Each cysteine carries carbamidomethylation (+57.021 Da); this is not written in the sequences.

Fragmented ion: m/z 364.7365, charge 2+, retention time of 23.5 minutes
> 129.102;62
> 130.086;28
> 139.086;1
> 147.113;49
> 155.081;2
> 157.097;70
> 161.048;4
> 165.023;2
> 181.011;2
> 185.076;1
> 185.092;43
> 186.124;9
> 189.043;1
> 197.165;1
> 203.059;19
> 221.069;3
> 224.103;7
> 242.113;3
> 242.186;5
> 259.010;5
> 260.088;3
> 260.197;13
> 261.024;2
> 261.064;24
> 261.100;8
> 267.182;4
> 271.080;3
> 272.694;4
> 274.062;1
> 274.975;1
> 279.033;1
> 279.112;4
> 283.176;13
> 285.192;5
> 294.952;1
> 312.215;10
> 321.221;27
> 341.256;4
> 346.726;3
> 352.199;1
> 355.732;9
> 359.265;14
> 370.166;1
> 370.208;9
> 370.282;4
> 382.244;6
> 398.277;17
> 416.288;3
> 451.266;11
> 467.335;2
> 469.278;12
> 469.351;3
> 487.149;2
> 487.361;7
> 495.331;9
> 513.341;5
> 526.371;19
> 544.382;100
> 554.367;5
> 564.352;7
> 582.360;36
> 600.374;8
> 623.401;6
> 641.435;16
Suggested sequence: SPGKVLK [high, 99%]
Monoisotopic mass: 727.4592 Da
Intensity explained: 80%
Cleavages seen: 6 of 6
From protein: Triadin (TRDN, Q13061)
Species: Homo sapiens
Observed mass: 727.458 Da
Order not shown by the fragments: none
Ions assigned: 544.382 is y5 | 157.097 is a2 | 129.102 is y1-H2O | 147.113 is y1 | 185.092 is b2 | 582.360 is b6 | 130.086 is y1-NH3 | 321.221 is y6^2 | 398.277 is internal GKVL | 641.435 is y6 | 359.265 is y3 | 260.197 is y2 | 283.176 is internal PGK | 469.278 is b5 | 451.266 is b5-H2O | 186.124 is internal GK | 370.208 is b4 | 355.732 is prec-H2O^2 | 495.331 is internal PGKVL | 224.103 is b3-H2O | 487.361 is y4 | 564.352 is b6-H2O | 382.244 is internal PGKV | 242.186 is y2-H2O | 554.367 is a6 | 285.192 is internal GKV | 272.694 is y5^2 | 341.256 is y3-H2O | 469.351 is y4-H2O | 242.113 is b3 | 155.081 is internal PG | 352.199 is b4-H2O

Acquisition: The material is from Homo sapiens. Protein cleavage by trypsin. Fragmentation was done with HCD.